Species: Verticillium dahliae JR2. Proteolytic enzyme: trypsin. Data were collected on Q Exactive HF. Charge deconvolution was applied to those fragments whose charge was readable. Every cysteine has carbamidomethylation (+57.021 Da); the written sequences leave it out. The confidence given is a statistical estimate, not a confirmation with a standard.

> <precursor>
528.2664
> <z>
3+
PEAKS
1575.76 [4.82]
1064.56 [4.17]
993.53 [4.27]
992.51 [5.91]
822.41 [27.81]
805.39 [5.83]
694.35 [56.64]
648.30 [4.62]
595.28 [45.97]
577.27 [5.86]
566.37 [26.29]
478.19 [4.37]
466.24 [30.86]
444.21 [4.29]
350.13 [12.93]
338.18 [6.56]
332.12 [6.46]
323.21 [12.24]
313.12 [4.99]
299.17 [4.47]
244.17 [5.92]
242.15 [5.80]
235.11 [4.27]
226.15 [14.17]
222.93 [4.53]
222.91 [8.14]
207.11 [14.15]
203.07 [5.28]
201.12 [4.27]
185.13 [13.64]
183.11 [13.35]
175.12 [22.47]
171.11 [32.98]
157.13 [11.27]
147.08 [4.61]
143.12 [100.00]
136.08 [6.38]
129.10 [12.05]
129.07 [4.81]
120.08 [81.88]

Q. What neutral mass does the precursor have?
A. 1581.777 Da [(m/z − 1.00728) × 3].

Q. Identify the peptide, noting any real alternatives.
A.
1. AVFSDAGLQVEQYR - 99%

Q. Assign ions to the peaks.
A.
- 120.08: imm F
- 129.07: internal AG
- 136.08: imm Y
- 143.12: a2
- 171.11: b2
- 175.12: y1
- 203.07: internal SD
- 207.11: internal FS-CO
- 235.11: internal FS
- 242.15: internal LQ
- 299.17: internal GLQ
- 332.12: internal FSD-H2O
- 338.18: y2
- 350.13: internal FSD
- 466.24: y3
- 577.27: y4-H2O
- 595.28: y4
- 648.30: b7
- 694.35: y5
- 822.41: y6
- 992.51: y8

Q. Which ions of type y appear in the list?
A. y1, y2, y3, y4, y5, y6 and y8.

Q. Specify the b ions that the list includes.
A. b2 and b7.